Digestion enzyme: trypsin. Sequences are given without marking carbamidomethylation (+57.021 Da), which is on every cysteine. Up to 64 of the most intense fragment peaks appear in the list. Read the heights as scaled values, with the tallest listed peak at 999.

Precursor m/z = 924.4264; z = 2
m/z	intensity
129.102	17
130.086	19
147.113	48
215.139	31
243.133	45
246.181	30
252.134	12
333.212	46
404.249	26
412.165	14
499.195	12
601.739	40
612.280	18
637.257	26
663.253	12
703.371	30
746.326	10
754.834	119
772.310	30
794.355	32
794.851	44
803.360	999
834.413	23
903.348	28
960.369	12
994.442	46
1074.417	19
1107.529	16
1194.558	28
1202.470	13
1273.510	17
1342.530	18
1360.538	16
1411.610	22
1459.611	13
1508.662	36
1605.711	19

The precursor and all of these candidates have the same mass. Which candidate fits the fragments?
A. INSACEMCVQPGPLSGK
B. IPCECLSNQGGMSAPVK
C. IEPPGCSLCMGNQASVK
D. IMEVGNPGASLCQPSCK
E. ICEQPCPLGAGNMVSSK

IEPPGCSLCMGNQASVK, candidate C.

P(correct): 99%
Fragment assignments:
y1-18	129.102
y1-17	130.086
y1	147.113
a2	215.139
b2	243.133
y2	246.181
PPG internal	252.134
y3	333.212
y4	404.249
PPGC internal	412.165
PPGCS internal	499.195
PPGCSL internal	612.280
y7	703.371
y14-17^2	746.326
y14^2	754.834
y15-18^2	794.355
y15-17^2	794.851
y15^2	803.360
y8	834.413
y9	994.442
y10	1107.529
y11	1194.558
y13	1411.610
y14	1508.662
y15	1605.711